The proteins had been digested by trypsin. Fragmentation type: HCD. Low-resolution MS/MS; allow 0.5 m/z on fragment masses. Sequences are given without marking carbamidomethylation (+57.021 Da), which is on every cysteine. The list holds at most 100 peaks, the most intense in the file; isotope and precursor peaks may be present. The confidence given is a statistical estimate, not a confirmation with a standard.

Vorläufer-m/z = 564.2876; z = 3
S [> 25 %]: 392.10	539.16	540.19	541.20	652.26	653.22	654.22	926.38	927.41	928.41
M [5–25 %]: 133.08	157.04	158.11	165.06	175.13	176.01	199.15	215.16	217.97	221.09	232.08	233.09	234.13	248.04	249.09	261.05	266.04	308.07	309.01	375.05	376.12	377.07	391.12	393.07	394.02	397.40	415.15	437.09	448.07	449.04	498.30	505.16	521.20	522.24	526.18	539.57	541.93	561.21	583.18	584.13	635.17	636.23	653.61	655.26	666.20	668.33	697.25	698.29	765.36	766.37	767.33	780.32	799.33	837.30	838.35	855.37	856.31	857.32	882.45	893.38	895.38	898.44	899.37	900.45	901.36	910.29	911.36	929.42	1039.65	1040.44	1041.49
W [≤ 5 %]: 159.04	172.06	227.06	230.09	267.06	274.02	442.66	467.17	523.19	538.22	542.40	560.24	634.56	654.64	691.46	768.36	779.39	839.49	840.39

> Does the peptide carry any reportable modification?
No, none to report.

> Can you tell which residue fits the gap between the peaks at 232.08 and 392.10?
With a residue mass of 160.03, cysteine (C) with carbamidomethylation matches the gap of 160.02.

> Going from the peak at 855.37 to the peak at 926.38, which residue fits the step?
The interval measures 71.01 and matches alanine (A), residue mass 71.04.

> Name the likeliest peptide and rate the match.
FIQHGNTGAILFCGR (0.99)

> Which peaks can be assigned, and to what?
157.04 = y1-18; 158.11 = y1-17; 175.13 = y1; 232.08 = y2; 233.09 = a2; 261.05 = b2; 375.05 = y3-17; 392.10 = y3; 521.20 = y4-18; 526.18 = b4; 539.16 = y4; 652.26 = y5; 697.25 = b6; 765.36 = y6; 780.32 = b7-18; 837.30 = b8-18; 838.35 = b8-17; 839.49 = b8-17 M+1; 855.37 = b8; 893.38 = y8; 926.38 = b9

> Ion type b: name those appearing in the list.
b2, b4, b6, b8 and b9.

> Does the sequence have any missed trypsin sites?
There are none.

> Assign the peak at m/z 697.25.
Assignment for m/z 697.25: b6, i.e. the first 6 residues (FIQHGN), charge 1+.